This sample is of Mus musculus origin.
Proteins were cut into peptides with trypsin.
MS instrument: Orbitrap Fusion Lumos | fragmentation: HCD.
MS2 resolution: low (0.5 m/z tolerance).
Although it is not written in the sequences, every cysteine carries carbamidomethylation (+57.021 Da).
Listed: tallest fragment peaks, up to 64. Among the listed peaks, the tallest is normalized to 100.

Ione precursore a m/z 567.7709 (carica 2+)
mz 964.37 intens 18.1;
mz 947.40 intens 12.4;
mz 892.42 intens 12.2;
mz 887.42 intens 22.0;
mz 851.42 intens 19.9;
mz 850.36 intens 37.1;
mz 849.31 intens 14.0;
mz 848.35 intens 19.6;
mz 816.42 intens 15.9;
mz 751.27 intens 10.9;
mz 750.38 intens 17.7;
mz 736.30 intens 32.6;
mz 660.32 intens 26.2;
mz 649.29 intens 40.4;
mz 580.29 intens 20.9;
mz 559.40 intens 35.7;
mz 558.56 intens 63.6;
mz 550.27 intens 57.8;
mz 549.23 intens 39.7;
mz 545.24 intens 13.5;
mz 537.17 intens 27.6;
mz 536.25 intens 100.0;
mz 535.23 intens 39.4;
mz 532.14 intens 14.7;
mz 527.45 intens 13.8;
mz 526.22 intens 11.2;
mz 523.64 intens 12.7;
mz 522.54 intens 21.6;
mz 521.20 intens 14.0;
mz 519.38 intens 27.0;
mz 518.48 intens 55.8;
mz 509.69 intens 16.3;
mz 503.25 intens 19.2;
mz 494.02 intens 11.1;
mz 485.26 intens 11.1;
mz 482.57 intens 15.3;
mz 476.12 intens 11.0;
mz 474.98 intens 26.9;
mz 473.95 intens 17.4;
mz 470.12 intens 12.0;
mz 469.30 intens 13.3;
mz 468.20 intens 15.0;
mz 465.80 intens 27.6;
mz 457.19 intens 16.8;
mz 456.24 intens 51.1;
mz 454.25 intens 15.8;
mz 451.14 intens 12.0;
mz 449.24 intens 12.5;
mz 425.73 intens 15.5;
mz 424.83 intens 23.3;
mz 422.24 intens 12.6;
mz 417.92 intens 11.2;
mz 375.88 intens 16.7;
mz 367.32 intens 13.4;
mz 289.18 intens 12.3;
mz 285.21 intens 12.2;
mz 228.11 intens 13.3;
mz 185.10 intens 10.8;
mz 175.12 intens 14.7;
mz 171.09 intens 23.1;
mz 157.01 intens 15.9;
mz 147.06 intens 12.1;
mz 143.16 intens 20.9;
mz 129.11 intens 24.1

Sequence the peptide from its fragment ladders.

Precursor record: m/z 567.7709 | charge 2+ | neutral mass 1133.527 Da.

Starting from water plus a proton (19.018), the y series reads from the C-terminus:
y1 175.12: +156.10 = R
y2 289.18: +114.06 = N
y3 449.24: +160.06 = C(+57.02)
y4 536.25: +87.01 = S
y5 649.29: +113.04 = L/I
y6 736.30: +87.01 = S
y7 850.36: +114.06 = N
y8 964.37: +114.01 = N
End of the y ladder to MH+: 170.16 = a mass that would fit A + V, or G + L/I

b ladder, read from the N-terminal end, beginning with a proton (1.007):
b2 171.09: +170.08 = a mass that would fit A + V, or G + L/I
b3 285.21: +114.12 = N

These steps get as far as <170.08>NNSLSCNR, leaving the gaps open. I and L are not distinguished.

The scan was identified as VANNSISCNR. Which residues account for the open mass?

VA accounts for the 170.08 gap (calc. 170.106).
Peptide mass: 1133.525 Da (calculated).

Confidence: 0.99
Peak identities:
a2: 143.16
b2: 171.09
y1: 175.12
b3: 285.21
y2: 289.18
y3: 449.24
b5-H2O: 468.20
y9 2+: 518.48
y4: 536.25
y4 isotope: 537.17
precursor-H2O 2+: 558.56
y5: 649.29
y6: 736.30
y7: 850.36
y7 isotope: 851.42
y8-NH3: 947.40
y8: 964.37